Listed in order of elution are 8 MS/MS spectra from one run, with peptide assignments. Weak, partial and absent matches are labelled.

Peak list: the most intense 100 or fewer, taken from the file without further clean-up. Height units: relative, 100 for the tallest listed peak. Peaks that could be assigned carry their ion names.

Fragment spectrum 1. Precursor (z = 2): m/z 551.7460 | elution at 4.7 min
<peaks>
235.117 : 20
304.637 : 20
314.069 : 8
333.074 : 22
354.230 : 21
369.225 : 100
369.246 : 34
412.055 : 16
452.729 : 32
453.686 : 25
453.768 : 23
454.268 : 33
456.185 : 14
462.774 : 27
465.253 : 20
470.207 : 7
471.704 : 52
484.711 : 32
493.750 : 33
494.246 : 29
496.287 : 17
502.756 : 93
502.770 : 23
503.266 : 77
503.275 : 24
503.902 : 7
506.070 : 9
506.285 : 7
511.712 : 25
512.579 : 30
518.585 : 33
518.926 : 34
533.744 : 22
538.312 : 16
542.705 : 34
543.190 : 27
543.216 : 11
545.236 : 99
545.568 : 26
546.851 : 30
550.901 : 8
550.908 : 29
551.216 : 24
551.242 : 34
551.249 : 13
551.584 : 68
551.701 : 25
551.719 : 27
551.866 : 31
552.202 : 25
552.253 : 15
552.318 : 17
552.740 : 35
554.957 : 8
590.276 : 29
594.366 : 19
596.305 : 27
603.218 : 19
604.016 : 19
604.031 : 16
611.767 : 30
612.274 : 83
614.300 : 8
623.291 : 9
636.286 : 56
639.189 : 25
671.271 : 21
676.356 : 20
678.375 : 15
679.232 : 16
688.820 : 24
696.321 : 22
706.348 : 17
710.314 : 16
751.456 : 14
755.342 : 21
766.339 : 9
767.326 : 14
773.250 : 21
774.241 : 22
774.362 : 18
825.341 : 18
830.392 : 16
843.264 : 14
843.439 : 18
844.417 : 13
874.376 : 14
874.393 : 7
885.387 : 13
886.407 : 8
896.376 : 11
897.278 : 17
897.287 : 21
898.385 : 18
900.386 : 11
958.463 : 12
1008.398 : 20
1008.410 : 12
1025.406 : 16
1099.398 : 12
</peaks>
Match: none found

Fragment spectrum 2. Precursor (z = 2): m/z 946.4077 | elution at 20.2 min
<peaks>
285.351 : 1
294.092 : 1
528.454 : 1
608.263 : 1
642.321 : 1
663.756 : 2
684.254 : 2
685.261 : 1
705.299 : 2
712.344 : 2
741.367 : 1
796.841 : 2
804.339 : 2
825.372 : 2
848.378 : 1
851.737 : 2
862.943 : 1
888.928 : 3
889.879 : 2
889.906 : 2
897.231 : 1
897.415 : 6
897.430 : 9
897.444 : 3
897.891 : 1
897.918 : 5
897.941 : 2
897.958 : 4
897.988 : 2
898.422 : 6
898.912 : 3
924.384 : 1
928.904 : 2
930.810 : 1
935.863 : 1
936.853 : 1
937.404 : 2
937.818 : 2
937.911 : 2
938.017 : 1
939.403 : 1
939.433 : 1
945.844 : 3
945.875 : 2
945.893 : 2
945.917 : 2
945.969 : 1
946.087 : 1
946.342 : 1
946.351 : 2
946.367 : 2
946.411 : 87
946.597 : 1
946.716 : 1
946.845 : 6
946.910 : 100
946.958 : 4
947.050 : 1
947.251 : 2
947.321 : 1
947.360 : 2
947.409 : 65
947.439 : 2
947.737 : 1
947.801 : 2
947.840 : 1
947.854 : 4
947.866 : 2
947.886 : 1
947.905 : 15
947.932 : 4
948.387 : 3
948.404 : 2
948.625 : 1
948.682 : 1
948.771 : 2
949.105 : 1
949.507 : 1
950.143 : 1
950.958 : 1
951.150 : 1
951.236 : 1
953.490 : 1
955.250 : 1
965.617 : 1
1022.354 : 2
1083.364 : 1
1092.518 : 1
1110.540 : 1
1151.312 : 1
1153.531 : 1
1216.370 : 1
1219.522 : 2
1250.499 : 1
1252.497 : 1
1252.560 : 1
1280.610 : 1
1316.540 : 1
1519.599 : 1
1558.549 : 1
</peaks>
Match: no peptide assigned

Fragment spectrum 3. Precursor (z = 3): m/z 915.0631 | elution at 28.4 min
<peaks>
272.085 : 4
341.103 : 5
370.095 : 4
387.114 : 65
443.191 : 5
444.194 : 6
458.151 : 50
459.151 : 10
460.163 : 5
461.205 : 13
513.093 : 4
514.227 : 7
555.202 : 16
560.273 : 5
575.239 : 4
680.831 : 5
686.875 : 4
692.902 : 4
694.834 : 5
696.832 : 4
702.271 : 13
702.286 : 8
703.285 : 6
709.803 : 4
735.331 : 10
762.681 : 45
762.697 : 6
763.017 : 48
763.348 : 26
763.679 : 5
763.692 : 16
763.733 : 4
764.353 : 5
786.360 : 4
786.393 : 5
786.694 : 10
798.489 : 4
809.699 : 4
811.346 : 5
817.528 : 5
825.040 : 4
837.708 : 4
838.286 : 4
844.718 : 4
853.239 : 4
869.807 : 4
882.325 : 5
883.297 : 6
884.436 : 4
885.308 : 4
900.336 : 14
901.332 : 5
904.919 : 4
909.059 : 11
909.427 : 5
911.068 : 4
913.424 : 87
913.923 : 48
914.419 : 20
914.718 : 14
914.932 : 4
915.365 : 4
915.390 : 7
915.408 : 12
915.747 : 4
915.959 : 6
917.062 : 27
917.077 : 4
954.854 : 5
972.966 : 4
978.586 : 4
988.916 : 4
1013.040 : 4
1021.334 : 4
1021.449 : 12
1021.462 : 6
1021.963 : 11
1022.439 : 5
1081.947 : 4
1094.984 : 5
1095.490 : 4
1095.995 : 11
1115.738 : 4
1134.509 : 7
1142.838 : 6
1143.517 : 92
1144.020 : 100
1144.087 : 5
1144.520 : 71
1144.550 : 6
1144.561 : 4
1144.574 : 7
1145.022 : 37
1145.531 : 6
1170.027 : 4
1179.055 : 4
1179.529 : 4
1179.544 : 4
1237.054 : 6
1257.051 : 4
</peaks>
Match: none found

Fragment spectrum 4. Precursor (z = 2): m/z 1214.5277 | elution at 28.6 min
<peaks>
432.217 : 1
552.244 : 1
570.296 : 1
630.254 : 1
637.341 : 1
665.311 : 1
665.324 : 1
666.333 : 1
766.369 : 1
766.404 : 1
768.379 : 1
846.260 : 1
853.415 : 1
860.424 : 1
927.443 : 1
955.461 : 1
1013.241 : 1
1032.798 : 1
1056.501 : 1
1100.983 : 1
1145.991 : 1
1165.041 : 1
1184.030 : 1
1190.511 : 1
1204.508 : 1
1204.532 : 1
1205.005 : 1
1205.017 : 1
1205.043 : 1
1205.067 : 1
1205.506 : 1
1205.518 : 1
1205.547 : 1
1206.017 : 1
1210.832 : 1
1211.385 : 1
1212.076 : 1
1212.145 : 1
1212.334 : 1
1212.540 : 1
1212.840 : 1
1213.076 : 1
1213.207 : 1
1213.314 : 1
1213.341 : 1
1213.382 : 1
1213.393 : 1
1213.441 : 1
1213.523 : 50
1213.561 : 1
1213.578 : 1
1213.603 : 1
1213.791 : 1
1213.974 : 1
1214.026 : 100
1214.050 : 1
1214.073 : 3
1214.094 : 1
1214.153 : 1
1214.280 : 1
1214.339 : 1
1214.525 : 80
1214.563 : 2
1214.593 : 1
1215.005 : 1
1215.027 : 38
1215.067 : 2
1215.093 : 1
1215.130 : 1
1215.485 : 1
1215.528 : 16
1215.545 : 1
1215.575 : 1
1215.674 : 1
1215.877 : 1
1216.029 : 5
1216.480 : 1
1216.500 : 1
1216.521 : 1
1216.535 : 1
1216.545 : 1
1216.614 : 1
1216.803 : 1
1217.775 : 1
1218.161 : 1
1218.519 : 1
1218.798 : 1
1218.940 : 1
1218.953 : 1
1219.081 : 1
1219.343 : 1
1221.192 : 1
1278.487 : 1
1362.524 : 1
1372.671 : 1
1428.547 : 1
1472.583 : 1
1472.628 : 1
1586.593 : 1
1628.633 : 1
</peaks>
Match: none found

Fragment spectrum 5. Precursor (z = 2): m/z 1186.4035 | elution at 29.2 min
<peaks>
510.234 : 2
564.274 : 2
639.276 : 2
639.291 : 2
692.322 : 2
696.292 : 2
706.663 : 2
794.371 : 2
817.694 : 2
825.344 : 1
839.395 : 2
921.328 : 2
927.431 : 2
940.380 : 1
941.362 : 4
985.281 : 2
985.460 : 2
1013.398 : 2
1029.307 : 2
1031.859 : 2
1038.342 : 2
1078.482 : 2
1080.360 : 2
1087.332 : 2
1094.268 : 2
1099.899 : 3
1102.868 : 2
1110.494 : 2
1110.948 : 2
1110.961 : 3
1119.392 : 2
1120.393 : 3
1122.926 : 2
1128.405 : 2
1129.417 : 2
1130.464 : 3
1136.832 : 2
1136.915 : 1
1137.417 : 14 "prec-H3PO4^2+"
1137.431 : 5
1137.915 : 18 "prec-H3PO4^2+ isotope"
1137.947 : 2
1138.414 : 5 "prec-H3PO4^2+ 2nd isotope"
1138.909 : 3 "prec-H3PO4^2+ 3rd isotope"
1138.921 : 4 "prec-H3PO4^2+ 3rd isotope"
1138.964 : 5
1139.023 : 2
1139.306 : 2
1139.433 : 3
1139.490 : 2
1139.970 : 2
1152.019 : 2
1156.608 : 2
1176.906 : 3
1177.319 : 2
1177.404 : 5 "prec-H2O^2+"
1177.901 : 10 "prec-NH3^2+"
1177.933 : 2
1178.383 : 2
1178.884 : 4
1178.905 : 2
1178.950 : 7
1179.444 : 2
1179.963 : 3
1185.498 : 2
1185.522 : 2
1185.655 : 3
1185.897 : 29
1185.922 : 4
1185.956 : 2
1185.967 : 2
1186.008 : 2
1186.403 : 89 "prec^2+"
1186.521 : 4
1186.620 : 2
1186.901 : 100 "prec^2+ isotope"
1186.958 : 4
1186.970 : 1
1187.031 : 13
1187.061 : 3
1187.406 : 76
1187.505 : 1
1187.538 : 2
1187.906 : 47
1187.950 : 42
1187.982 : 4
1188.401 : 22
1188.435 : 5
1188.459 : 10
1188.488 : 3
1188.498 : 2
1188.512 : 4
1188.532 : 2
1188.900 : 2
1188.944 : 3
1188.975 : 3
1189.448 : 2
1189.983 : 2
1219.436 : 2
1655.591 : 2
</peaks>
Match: C[Carbamidomethyl]GPGFYGDQEM[Oxidation]GEC[Carbamidomethyl]ES[Phospho]C[Carbamidomethyl]HR
Match confidence: doubtful
Not ruled out: C[Carbamidomethyl]GPGFY[Phospho]GDQEM[Oxidation]GEC[Carbamidomethyl]ESC[Carbamidomethyl]HR, doubtful

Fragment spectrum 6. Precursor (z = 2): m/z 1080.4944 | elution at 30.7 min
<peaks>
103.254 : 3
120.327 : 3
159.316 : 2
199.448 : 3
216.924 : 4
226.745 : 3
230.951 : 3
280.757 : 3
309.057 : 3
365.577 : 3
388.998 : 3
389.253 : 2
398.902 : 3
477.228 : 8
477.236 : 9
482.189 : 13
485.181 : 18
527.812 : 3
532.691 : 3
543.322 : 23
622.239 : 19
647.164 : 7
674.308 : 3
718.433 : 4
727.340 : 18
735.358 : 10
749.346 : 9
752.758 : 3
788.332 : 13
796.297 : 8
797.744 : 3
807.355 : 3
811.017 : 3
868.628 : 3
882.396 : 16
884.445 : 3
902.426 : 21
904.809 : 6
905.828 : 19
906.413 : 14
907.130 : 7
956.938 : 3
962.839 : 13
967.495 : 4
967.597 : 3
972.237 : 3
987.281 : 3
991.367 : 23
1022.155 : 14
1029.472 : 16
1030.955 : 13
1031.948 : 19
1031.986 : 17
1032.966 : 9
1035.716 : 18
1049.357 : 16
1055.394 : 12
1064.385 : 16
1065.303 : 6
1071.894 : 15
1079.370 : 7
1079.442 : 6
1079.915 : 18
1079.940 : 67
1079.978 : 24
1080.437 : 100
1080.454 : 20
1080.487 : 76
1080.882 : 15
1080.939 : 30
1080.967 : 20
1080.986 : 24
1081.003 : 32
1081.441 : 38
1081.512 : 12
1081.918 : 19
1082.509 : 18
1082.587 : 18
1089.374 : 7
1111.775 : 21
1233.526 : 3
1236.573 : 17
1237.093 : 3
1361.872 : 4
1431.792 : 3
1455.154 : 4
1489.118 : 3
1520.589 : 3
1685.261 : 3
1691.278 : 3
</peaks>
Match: none found

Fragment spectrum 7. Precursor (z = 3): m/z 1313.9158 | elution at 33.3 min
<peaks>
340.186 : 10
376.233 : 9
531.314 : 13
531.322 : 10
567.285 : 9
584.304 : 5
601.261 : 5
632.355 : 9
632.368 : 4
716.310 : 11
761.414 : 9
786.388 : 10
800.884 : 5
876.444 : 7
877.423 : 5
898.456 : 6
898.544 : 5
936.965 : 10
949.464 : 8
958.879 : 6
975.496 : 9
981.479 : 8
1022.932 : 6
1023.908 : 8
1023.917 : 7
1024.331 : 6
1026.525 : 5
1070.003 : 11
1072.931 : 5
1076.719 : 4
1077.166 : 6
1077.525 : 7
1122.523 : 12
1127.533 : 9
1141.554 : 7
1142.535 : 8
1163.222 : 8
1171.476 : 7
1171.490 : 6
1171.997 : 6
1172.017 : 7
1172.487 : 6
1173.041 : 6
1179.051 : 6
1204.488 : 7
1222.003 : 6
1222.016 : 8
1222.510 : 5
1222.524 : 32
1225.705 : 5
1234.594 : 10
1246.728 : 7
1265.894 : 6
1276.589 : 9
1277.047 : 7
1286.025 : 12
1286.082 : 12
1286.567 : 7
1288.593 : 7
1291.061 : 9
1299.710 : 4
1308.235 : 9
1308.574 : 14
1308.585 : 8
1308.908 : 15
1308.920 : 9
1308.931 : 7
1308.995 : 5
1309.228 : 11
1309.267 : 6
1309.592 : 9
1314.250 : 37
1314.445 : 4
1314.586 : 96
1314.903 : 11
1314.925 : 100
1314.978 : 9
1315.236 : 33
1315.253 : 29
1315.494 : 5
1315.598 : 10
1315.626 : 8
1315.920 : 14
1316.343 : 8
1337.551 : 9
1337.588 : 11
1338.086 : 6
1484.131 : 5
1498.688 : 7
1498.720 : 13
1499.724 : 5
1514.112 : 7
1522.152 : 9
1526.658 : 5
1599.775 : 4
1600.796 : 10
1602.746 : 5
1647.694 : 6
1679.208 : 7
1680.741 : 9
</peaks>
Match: no confident match

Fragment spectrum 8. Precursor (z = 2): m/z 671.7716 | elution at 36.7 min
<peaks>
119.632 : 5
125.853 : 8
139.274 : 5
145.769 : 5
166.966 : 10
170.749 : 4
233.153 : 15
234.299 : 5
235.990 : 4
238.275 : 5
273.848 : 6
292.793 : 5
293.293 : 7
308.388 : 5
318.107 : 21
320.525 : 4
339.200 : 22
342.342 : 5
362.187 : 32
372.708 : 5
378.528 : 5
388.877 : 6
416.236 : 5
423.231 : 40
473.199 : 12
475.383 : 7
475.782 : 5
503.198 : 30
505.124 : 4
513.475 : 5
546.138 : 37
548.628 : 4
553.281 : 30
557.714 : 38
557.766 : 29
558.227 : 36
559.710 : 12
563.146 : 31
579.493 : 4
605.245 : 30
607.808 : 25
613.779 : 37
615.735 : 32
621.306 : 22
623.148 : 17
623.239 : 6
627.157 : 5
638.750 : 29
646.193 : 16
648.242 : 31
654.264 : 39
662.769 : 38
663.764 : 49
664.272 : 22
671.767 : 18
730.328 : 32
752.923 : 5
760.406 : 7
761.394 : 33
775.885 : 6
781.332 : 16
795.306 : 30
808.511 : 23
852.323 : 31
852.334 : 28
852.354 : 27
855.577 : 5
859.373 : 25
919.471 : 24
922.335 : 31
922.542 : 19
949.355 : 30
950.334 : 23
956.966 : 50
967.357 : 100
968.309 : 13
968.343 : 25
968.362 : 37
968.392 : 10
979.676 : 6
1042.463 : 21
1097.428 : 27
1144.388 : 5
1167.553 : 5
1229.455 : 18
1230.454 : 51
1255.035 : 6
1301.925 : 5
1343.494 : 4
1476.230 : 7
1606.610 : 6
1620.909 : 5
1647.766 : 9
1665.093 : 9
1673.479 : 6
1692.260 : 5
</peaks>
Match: no reliable match

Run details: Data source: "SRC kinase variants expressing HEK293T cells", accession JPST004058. Sampled organism(s): Homo sapiens. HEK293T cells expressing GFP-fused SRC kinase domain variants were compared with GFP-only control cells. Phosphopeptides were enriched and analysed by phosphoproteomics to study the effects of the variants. The sample: strain: HEK293T; material: cell lysate; extract: TiO2 phosphopeptide enrichment. The sample was digested using trypsin.